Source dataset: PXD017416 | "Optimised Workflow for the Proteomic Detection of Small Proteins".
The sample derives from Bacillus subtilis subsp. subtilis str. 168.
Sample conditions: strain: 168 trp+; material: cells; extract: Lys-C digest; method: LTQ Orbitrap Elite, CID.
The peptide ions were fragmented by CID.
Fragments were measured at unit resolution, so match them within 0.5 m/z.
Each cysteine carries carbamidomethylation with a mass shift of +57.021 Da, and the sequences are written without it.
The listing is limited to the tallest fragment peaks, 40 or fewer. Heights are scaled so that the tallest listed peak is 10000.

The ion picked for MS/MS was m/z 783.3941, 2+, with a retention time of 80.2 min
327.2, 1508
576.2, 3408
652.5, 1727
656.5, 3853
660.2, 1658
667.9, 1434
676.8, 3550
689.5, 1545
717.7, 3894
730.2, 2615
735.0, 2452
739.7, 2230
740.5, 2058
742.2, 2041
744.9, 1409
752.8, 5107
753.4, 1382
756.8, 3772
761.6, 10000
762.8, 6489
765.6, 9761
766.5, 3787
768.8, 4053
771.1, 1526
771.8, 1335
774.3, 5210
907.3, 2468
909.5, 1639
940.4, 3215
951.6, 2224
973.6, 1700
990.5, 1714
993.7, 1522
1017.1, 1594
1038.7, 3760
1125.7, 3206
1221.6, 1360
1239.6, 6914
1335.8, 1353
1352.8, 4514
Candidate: NVINSSDFLTAEQK (confident)
Formula: C67H108N18O25
Precursor error: +0.2 ppm
Protein match: Uncharacterized protein YhgE (yhgE, P32399)
Location: 358-371
Protein's organism: Bacillus subtilis
Measured neutral mass: 1564.774 Da
Residues the ladder does not order: N1-V2, D7-F8, T10-K14
Assignments: 1239.6 y11; 774.3 parent-H2O^2+; 1352.8 y12; 1038.7 y9; 676.8 y12^2+; 576.2 y5; 1125.7 y10; 951.6 y8; 990.5 b9; 973.6 b9-NH3; 689.5 y6; 327.2 b3; 1221.6 y11-H2O; 1335.8 y12-NH3